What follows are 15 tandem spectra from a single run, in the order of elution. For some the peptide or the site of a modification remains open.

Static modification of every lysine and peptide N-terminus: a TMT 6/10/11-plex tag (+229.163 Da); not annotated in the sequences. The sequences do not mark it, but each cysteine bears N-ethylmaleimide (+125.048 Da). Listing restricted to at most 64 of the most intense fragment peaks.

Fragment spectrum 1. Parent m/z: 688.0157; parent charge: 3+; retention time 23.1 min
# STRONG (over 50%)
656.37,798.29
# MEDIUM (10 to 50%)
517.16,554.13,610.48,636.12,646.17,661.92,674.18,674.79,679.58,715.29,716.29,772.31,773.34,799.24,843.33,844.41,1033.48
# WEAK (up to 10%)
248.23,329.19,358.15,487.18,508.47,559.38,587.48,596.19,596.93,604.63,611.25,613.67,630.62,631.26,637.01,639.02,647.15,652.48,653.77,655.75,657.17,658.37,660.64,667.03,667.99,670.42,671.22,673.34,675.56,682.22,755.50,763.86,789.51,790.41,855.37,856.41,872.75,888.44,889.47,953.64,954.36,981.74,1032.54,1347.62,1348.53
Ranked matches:
  GPP[Oxidation]GPM[Oxidation]GPPGLAGPP[Oxidation]GESGR [unlikely]
  GPP[Oxidation]GP[Oxidation]MGPPGLAGPP[Oxidation]GESGR [unlikely]
Measured neutral mass: 2061.025 Da
Interpreted peaks, assuming the first:
| m/z | ion |
|---|---|
| 715.29 | y7 |
| 358.15 | y7(2+) |
| 772.31 | y8 |
| 843.33 | y9 |
| 604.63 | y13(2+) |
| 888.44 | y19(2+) |
| 798.29 | b6 |
| 855.37 | b7 |
| 610.48 | b11(2+) |
| 646.17 | b12(2+) |
| 1347.62 | b13 |
| 674.79 | b13(2+) |
| 487.18 | y5-H2O |
| 554.13 | b4 or b10(2+) |
| 716.29 | y7 isotope |
| 773.34 | y8 isotope |
| 799.24 | b6 isotope |
| 856.41 | b7 isotope |

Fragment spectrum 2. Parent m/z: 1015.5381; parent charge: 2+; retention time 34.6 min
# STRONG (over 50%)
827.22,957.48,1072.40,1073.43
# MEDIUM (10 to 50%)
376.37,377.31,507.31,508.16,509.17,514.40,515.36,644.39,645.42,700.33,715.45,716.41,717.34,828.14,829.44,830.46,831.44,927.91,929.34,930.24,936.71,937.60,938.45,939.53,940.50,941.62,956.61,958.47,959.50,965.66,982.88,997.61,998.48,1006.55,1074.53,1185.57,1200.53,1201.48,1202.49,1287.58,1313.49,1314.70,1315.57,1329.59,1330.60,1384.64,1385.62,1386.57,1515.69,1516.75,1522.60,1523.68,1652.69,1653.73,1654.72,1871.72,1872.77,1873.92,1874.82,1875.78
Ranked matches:
  FHWEQ[Deamidated]DQIAHMK picked at isotope +1 [likely]
  FHWEQDQ[Deamidated]IAHMK picked at isotope +1 [unlikely]
From protein: ATP-binding cassette sub-family F member 2 (Abcf2, Q99LE6)
Position in protein: 333-344
Taxon: Mus musculus
Measured neutral mass: 2029.062 Da (M+1 peak)
Interpreted peaks, assuming the first:
| m/z | ion |
|---|---|
| 376.37 | y1 |
| 507.31 | y2 |
| 644.39 | y3 |
| 715.45 | y4 |
| 956.61 | y6 |
| 1200.53 | y8 |
| 1329.59 | y9 |
| 1515.69 | y10 |
| 1652.69 | y11 |
| 514.40 | b2 |
| 700.33 | b3 |
| 829.44 | b4 |
| 1073.43 | b6 |
| 1201.48 | b7 |
| 1314.70 | b8 |
| 1385.62 | b9 |
| 1522.60 | b10 |
| 1653.73 | b11 |
| 940.50 | b5-H2O |
| 827.22 | y11(2+) or b11(2+) |
| 941.62 | b5-H2O isotope |
| 1074.53 | b6 isotope |
| 1202.49 | b7 isotope |
| 1654.72 | b11 isotope |

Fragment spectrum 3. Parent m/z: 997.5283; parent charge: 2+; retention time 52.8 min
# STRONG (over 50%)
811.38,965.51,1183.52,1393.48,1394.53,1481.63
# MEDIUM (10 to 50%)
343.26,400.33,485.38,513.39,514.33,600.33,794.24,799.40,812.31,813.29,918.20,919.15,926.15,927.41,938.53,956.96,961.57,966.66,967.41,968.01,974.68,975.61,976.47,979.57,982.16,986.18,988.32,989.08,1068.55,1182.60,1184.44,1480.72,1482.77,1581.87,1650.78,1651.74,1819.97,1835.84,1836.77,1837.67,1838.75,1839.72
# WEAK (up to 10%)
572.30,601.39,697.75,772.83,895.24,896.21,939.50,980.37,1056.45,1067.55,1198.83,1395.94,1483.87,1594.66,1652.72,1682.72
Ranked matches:
  LGLSPLQEDCVATHR picked at isotope +1 [likely]
  LGLSPLQ[Deamidated]EDCVATHR [unlikely]
From protein: Hexokinase-2 (Hk2, O08528)
Position in protein: 359-373
Taxon: Mus musculus
Measured neutral mass: 1993.042 Da (M+1 peak)
Interpreted peaks, assuming the first:
| m/z | ion |
|---|---|
| 811.38 | y6 |
| 1183.52 | y9 |
| 1393.48 | y11 |
| 697.75 | y11(2+) |
| 1480.72 | y12 |
| 1650.78 | y14 |
| 343.26 | b1 |
| 400.33 | b2 |
| 513.39 | b3 |
| 600.33 | b4 |
| 938.53 | b7 |
| 1067.55 | b8 |
| 1182.60 | b9 |
| 485.38 | a3 |
| 572.30 | a4 |
| 988.32 | p-H2O(2+) |
| 514.33 | b3 isotope |
| 601.39 | b4 isotope |
| 812.31 | y6 isotope |
| 939.50 | b7 isotope |
| 1184.44 | y9 isotope |

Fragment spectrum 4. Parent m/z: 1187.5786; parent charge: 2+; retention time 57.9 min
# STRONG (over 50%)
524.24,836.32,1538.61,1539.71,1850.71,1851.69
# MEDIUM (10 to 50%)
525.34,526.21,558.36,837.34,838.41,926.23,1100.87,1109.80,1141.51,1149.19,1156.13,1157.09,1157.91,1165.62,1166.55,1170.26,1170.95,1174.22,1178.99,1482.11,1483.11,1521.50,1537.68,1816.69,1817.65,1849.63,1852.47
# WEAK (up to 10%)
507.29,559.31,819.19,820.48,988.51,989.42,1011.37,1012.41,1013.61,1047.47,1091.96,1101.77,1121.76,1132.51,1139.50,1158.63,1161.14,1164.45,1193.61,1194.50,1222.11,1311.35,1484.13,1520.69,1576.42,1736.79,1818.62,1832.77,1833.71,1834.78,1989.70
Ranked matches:
  RGDYDN[Deamidated]LEGLSWVDYGER [unlikely]
Measured neutral mass: 2373.143 Da
Interpreted peaks:
| m/z | ion |
|---|---|
| 524.24 | y4 |
| 1011.37 | y8 |
| 1538.61 | y13 |
| 1816.69 | y15 |
| 558.36 | b3 |
| 836.32 | b5 |
| 1193.61 | b8 |
| 1850.71 | b14 |
| 507.29 | y4-NH3 |
| 1164.45 | y10-NH3 |
| 1520.69 | y13-H2O |
| 1521.50 | y13-NH3 |
| 819.19 | b5-NH3 |
| 1047.47 | b7-NH3 |
| 1832.77 | b14-H2O |
| 1833.71 | b14-NH3 |
| 1165.62 | a8 |
| 559.31 | b3 isotope |
| 1834.78 | b14-NH3 isotope |

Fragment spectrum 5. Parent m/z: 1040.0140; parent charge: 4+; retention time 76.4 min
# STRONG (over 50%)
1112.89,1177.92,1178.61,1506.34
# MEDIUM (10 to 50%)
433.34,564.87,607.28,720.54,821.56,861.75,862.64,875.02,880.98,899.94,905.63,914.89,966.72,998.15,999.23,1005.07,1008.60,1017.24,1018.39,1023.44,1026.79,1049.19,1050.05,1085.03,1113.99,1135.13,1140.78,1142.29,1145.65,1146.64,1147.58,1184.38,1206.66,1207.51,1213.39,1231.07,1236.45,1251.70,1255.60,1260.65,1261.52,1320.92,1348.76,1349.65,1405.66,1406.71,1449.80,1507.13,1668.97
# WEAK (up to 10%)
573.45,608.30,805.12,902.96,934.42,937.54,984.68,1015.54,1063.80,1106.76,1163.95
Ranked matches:
  STSEN[Deamidated]KEEDMLSGTEADAGCGLSDPNLTLSSGK [possible]
  STSENKEEDMLSGTEADAGCGLSDPNLTLSSGK picked at isotope +1 [unlikely]
Measured neutral mass: 4156.027 Da
Interpreted peaks, assuming the first:
| m/z | ion |
|---|---|
| 433.34 | y2 |
| 607.28 | y4 |
| 720.54 | y5 |
| 821.56 | y6 |
| 573.45 | y9(2+) |
| 1260.65 | y10 |
| 937.54 | y16(2+) |
| 1106.76 | b6 |
| 862.64 | b11(2+) |
| 1085.03 | b16(2+) |
| 1177.92 | b18(2+) |
| 1206.66 | b19(2+) |
| 1320.92 | b20(2+) |
| 1348.76 | b21(2+) |
| 1405.66 | b22(2+) |
| 1506.34 | b24(2+) |
| 1668.97 | b27(2+) |
| 934.42 | y7 or b13(2+) |
| 1145.65 | y9 or y20(2+) |

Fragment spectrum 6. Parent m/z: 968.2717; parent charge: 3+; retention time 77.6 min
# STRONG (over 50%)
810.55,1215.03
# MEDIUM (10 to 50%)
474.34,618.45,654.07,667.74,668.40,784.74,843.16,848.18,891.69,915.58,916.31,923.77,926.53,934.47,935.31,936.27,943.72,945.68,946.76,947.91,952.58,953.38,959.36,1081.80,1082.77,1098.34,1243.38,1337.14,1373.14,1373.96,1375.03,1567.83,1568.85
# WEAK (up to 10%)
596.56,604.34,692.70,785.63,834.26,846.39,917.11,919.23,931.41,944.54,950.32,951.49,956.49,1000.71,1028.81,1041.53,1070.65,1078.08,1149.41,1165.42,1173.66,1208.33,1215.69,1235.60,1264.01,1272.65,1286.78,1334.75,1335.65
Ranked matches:
  EDPLKGHVPLALCVLKK picked at isotope +1 [confident]
Intensity explained: 43%
From protein: Acyl-CoA synthetase short-chain family member 3, mitochondrial (Acss3, Q14DH7)
Position in protein: 585-601
Taxon: Mus musculus
Measured neutral mass: 2901.793 Da (M+1 peak)
Interpreted peaks:
| m/z | ion |
|---|---|
| 846.39 | y3 |
| 945.68 | y4 |
| 1173.66 | y5 |
| 1286.78 | y6 |
| 1567.83 | y9 |
| 784.74 | y9(2+) |
| 834.26 | y10(2+) |
| 931.41 | y12(2+) |
| 1215.03 | y15(2+) |
| 810.55 | y15(3+) |
| 1272.65 | y16(2+) |
| 474.34 | b2 |
| 1041.53 | b5 |
| 1235.60 | b7 |
| 618.45 | b7(2+) |
| 1334.75 | b8 |
| 667.74 | b8(2+) |
| 1028.81 | b14(2+) |
| 596.56 | y11-NH3(3+) |
| 1070.65 | a6 |
| 1568.85 | y9 isotope |

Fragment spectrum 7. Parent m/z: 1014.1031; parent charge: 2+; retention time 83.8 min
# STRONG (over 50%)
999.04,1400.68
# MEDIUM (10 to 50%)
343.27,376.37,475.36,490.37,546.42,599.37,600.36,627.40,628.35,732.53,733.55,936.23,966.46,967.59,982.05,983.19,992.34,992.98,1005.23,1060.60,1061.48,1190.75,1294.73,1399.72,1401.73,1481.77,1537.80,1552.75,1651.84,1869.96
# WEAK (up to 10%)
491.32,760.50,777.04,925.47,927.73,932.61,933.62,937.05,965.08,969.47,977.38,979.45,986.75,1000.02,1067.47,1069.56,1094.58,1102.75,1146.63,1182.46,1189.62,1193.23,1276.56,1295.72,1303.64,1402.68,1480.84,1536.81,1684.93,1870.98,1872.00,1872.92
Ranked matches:
  LFHPLEQSIWAVK picked at isotope +1 [probable]
  LFHPLEQ[Deamidated]SIWAVK [unlikely]
Intensity explained: 33%
From protein: Oxysterol-binding protein-related protein 8 (Osbpl8, B9EJ86)
Position in protein: 212-224
Taxon: Mus musculus
Measured neutral mass: 2026.192 Da (M+1 peak)
Interpreted peaks, assuming the first:
| m/z | ion |
|---|---|
| 376.37 | y1 |
| 475.36 | y2 |
| 546.42 | y3 |
| 732.53 | y4 |
| 932.61 | y6 |
| 1060.60 | y7 |
| 1189.62 | y8 |
| 1399.72 | y10 |
| 1536.81 | y11 |
| 343.27 | b1 |
| 490.37 | b2 |
| 627.40 | b3 |
| 966.46 | b6 |
| 1094.58 | b7 |
| 1294.73 | b9 |
| 1480.84 | b10 |
| 1276.56 | b9-H2O |
| 599.37 | a3 |
| 491.32 | b2 isotope |
| 967.59 | b6 isotope |
| 1295.72 | b9 isotope |

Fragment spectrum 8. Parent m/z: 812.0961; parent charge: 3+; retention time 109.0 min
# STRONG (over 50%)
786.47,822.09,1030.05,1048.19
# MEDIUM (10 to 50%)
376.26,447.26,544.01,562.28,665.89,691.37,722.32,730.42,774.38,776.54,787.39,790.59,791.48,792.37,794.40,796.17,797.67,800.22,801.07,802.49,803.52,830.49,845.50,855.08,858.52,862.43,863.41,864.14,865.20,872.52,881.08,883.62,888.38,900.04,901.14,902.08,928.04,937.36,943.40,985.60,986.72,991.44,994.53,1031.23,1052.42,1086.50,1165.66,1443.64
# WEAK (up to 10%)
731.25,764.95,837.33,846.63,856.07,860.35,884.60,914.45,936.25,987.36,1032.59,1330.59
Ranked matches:
  TQLEELE[Methyl]DELQATEDAK [likely]
  TQLEELEDE[Methyl]LQATEDAK [unlikely]
Measured neutral mass: 2433.266 Da
Interpreted peaks, assuming the first:
| m/z | ion |
|---|---|
| 376.26 | y1 |
| 447.26 | y2 |
| 562.28 | y3 |
| 691.37 | y4 |
| 792.37 | y5 |
| 863.41 | y6 |
| 991.44 | y7 |
| 1052.42 | y16(2+) |
| 830.49 | b5 |
| 943.40 | b6 |
| 1086.50 | b7 |
| 1330.59 | b9 |
| 665.89 | b9(2+) |
| 1443.64 | b10 |
| 722.32 | b10(2+) |
| 786.47 | b11(2+) |
| 822.09 | b12(2+) |
| 872.52 | b13(2+) |
| 937.36 | b14(2+) |
| 994.53 | b15(2+) |
| 1030.05 | b16(2+) |
| 774.38 | y5-H2O |
| 858.52 | y13-H2O(2+) |
| 928.04 | b14-H2O(2+) |
| 985.60 | b15-H2O(2+) |

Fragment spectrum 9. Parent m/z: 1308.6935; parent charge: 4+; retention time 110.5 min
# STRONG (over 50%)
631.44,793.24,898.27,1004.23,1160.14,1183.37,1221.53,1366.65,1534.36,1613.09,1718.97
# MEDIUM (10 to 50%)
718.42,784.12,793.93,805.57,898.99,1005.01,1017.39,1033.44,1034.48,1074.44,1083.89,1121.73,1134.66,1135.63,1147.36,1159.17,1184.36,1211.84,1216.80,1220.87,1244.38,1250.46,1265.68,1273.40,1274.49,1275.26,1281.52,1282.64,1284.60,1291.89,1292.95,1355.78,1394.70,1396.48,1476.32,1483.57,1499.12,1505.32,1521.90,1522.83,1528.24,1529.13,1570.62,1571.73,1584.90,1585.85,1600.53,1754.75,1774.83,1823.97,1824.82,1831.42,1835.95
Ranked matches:
  LLEKNEGITQPLPDSPKPMGTDQAIDALSSDFTCSSPTGK picked at isotope +1 [likely]
  LLEKN[Deamidated]EGITQPLPDSPKPMGTDQAIDALSSDFTCSSPTGK [unlikely]
  LLEKNEGITQ[Deamidated]PLPDSPKPMGTDQAIDALSSDFTCSSPTGK [unlikely]
From protein: Calpastatin (Cast, P51125)
Position in protein: 289-328
Taxon: Mus musculus
Measured neutral mass: 5230.745 Da (M+1 peak)
Interpreted peaks, assuming the first:
| m/z | ion |
|---|---|
| 631.44 | y4 |
| 718.42 | y5 |
| 805.57 | y6 |
| 1033.44 | y7 |
| 1134.66 | y8 |
| 1281.52 | y9 |
| 1396.48 | y10 |
| 1483.57 | y11 |
| 1570.62 | y12 |
| 1754.75 | y14 |
| 1613.09 | y26(2+) |
| 1718.97 | y28(2+) |
| 1823.97 | y30(2+) |
| 1355.78 | b8 |
| 1584.90 | b10 |
| 793.24 | b10(2+) |
| 898.27 | b12(2+) |
| 1004.23 | b14(2+) |
| 1017.39 | b22(3+) |
| 1083.89 | b24(3+) |
| 1774.83 | b27(2+) |
| 1183.37 | b27(3+) |
| 1831.42 | b28(2+) |
| 1366.65 | b32(3+) |
| 1476.32 | b34(3+) |
| 1505.32 | b35(3+) |
| 1534.36 | b36(3+) |
| 1284.60 | y22-H2O(2+) |
| 1034.48 | y7 isotope |
| 1135.63 | y8 isotope |
| 1282.64 | y9 isotope |
| 1571.73 | y12 isotope |
| 1585.85 | b10 isotope |

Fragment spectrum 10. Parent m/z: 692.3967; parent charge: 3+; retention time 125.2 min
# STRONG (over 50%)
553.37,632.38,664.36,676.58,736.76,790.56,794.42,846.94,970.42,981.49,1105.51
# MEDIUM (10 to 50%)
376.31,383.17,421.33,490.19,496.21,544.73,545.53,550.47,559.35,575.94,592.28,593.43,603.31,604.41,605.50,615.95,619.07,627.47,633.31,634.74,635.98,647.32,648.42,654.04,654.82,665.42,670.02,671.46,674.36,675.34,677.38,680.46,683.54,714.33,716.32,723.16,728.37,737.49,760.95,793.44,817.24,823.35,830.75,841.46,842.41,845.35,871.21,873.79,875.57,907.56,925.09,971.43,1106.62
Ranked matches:
  EQALGLEPTLGQLLGVAH [confident]
Intensity explained: 43%
From protein: Hormone-sensitive lipase (Lipe, P54310)
Position in protein: 42-59
Taxon: Mus musculus
Measured neutral mass: 2074.168 Da
Interpreted peaks:
| m/z | ion |
|---|---|
| 383.17 | y4 |
| 496.21 | y5 |
| 737.49 | y7 |
| 794.42 | y8 |
| 907.56 | y9 |
| 1105.51 | y11 |
| 553.37 | y11(2+) |
| 674.36 | y13(2+) |
| 671.46 | b4 |
| 728.37 | b5 |
| 841.46 | b6 |
| 970.42 | b7 |
| 670.02 | b11(2+) |
| 790.56 | b13(2+) |
| 846.94 | b14(2+) |
| 875.57 | b15(2+) |
| 925.09 | b16(2+) |
| 575.94 | b9-H2O(2+) |
| 632.38 | b10-H2O(2+) |
| 842.41 | b6 isotope |
| 971.43 | b7 isotope |
| 1106.62 | y11 isotope |

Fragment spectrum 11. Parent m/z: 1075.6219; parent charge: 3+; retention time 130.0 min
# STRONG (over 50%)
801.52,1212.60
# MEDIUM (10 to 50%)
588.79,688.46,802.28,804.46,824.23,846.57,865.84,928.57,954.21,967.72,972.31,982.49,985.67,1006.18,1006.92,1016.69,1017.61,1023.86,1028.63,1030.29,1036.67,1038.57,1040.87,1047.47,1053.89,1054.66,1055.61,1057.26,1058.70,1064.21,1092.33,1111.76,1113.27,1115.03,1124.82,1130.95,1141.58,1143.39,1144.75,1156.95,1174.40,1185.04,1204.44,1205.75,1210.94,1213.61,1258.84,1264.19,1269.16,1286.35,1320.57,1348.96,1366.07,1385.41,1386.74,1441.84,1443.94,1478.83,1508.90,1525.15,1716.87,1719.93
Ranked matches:
  IITMLPSSMN[Deamidated]AVEVYSGANGILKK [likely]
  IITMLPSSMNAVEVYSGANGILKK picked at isotope +1 [unlikely]
From protein: 3-hydroxyisobutyrate dehydrogenase, mitochondrial (Hibadh, Q99L13)
Position in protein: 98-121
Taxon: Mus musculus
Measured neutral mass: 3223.844 Da
Interpreted peaks, assuming the first:
| m/z | ion |
|---|---|
| 846.57 | y3 |
| 1016.69 | y5 |
| 1258.84 | y8 |
| 1508.90 | y10 |
| 804.46 | y11(2+) |
| 954.21 | y14(2+) |
| 1212.60 | y19(2+) |
| 1269.16 | y20(2+) |
| 1385.41 | y22(2+) |
| 1441.84 | y23(2+) |
| 688.46 | b4 |
| 801.52 | b5 |
| 985.67 | b7 |
| 1716.87 | b14 |
| 1111.76 | y17-H2O(2+) |
| 1124.82 | b20-H2O(2+) |
| 1017.61 | y5 isotope |

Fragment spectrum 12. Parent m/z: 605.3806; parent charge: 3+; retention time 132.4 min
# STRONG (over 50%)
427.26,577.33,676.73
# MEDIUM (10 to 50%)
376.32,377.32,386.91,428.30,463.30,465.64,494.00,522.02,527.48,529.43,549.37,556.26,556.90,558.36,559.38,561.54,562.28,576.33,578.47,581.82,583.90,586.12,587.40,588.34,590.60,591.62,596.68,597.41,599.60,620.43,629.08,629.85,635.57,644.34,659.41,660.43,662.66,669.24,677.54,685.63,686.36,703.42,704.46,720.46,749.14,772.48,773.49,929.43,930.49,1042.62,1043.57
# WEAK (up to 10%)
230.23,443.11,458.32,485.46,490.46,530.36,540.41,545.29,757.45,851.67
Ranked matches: no reliable match
Measured neutral mass: 1813.120 Da

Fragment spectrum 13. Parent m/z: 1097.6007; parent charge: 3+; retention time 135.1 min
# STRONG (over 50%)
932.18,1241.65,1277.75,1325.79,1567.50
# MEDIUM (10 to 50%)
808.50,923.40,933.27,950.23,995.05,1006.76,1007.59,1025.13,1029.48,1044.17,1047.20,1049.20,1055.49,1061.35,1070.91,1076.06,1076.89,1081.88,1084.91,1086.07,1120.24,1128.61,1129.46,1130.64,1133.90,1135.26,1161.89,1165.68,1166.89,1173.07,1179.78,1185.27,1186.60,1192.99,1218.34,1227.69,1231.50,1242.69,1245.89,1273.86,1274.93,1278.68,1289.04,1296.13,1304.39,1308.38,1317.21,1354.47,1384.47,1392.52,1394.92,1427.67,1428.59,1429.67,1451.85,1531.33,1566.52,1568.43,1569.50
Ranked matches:
  LCEEEAVIADKNNIENLMSTLK picked at isotope +1 [probable]
Intensity explained: 32%
From protein: Dystonin (Dst, Q91ZU6)
Position in protein: 1194-1215
Taxon: Mus musculus
Measured neutral mass: 3289.780 Da (M+1 peak)
Interpreted peaks:
| m/z | ion |
|---|---|
| 808.50 | y5 |
| 1277.75 | y9 |
| 932.18 | y12(2+) |
| 1025.13 | y14(2+) |
| 1081.88 | y15(2+) |
| 1166.89 | y17(2+) |
| 1231.50 | y18(2+) |
| 1029.48 | b6 |
| 1128.61 | b7 |
| 1427.67 | b10 |
| 950.23 | b12(2+) |
| 1185.27 | b16(2+) |
| 1241.65 | b8 or b17(2+) |
| 1278.68 | y9 isotope |
| 1428.59 | b10 isotope |

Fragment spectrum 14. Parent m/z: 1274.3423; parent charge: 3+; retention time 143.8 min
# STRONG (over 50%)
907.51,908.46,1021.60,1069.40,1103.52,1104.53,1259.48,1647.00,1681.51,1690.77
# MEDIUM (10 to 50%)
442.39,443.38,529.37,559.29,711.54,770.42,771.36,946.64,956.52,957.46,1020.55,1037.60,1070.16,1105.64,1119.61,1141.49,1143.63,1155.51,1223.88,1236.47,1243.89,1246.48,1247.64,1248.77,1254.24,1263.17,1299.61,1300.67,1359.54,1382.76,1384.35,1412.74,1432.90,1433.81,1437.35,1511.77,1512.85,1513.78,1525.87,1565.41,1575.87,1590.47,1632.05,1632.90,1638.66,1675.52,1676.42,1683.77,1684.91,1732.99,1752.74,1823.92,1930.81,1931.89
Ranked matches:
  QLSPTEAFPVLVGDMDNSGSLNAQVIHQLSPGLR picked at isotope +1 [unlikely]
  QLSPTEAFPVLVGDMDN[Deamidated]SGSLNAQVIHQLSPGLR [unlikely]
  Q[Deamidated]LSPTEAFPVLVGDMDNSGSLNAQVIHQLSPGLR [unlikely]
  QLSPTEAFPVLVGDMDNSGSLN[Deamidated]AQVIHQLSPGLR [unlikely]
Measured neutral mass: 3820.005 Da (M+1 peak)
Interpreted peaks, assuming the first:
| m/z | ion |
|---|---|
| 442.39 | y4 |
| 529.37 | y5 |
| 770.42 | y7 |
| 907.51 | y8 |
| 1020.55 | y9 |
| 1119.61 | y10 |
| 1247.64 | y11 |
| 1632.90 | y15 |
| 1069.40 | y20(2+) |
| 1155.51 | y22(2+) |
| 1359.54 | y26(2+) |
| 1632.05 | y31(2+) |
| 1675.52 | y32(2+) |
| 956.52 | b7 |
| 1103.52 | b8 |
| 1299.61 | b10 |
| 1412.74 | b11 |
| 1511.77 | b12 |
| 1683.77 | b14 |
| 1525.87 | b27(2+) |
| 1823.92 | b33(2+) |
| 1300.67 | y12-H2O |
| 1432.90 | y27(2+) or y13 |
| 771.36 | y7 isotope |
| 957.46 | b7 isotope |
| 1104.53 | b8 isotope |
| 1512.85 | b12 isotope |

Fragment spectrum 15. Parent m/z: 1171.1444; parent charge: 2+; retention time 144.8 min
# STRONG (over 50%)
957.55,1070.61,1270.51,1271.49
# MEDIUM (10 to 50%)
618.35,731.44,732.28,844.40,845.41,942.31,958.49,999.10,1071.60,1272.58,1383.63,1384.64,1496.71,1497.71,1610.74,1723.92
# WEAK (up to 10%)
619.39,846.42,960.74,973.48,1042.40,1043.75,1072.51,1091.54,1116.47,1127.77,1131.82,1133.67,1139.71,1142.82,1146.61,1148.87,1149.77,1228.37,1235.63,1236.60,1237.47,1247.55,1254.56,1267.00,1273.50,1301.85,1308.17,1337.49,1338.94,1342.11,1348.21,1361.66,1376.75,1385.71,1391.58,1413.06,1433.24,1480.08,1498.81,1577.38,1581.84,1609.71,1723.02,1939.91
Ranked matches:
  ATSELILLPVTGLECVGDR picked at isotope +1 [probable]
Intensity explained: 46%
From protein: tRNA (34-2'-O)-methyltransferase regulator WDR6 (Wdr6, Q99ME2)
Position in protein: 12-30
Taxon: Mus musculus
Measured neutral mass: 2340.274 Da (M+1 peak)
Interpreted peaks:
| m/z | ion |
|---|---|
| 973.48 | y8 |
| 1270.51 | y11 |
| 1383.63 | y12 |
| 1496.71 | y13 |
| 1609.71 | y14 |
| 1723.02 | y15 |
| 618.35 | b4 |
| 731.44 | b5 |
| 844.40 | b6 |
| 957.55 | b7 |
| 1070.61 | b8 |
| 1139.71 | a9 |
| 619.39 | b4 isotope |
| 732.28 | b5 isotope |
| 845.41 | b6 isotope |
| 958.49 | b7 isotope |

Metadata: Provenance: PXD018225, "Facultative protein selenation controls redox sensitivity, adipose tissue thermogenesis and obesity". Material from Mus musculus was analysed. Protease used: trypsin. Spectra were recorded on LTQ Orbitrap Velos using CID fragmentation. MS2 resolution: low (0.5 m/z tolerance).